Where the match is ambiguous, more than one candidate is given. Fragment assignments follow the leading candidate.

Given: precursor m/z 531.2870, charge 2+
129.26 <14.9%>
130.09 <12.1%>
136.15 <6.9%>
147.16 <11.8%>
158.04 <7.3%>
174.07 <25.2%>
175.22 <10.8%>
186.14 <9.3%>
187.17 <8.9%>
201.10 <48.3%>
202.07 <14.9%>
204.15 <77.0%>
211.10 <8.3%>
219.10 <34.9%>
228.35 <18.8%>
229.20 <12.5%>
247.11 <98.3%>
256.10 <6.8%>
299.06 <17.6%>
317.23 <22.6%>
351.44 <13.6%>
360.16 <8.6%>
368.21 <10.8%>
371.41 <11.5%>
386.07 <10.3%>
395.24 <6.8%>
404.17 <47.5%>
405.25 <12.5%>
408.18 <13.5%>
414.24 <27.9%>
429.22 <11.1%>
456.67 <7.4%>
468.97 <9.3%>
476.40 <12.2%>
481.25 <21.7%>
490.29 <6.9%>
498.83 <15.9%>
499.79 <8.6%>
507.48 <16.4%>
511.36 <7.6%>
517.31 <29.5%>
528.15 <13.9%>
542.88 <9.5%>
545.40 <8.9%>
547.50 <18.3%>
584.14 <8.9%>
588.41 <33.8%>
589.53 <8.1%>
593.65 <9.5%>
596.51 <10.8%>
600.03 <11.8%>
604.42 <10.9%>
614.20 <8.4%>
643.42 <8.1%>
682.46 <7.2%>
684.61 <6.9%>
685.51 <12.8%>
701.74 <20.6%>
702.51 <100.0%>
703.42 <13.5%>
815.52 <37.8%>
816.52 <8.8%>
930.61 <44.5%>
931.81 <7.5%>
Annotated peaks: 702.51 y7, 247.11 b2, 204.15 y2, 404.17 y4, 930.61 y9, 815.52 y8, 219.10 a2, 588.41 y6, 517.31 y5, 317.23 y3, 528.15 b5-NH3, 703.42 y7 iso1, 405.25 y4 iso1, 147.16 y1, 186.14 y2-H2O, 545.40 b5, 816.52 y8 iso1, 360.16 b3, 589.53 y6 iso1
What it could be:
#1 MDINAISIGK 99%
Modified residues: none
Mass error: +0.7 ppm
Bond coverage: 9 of 9
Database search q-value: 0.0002
Source protein: Inorganic pyrophosphatase (ppa, A0A1S1P3D7)
Residues: 1-10
Species: Methylorubrum extorquens

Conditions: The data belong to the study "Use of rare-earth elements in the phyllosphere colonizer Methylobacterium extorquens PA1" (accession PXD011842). The sample was taken from Methylorubrum extorquens PA1. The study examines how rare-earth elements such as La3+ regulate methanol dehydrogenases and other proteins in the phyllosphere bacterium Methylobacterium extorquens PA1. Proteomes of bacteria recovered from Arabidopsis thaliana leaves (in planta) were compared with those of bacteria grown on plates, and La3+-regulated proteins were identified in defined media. Recorded for this sample: strain: PA1; material: bacterial cells. The protein sample was treated with trypsin for digestion. Instrument = Orbitrap Fusion; fragmentation = HCD. MS2 resolution: low (0.5 m/z tolerance).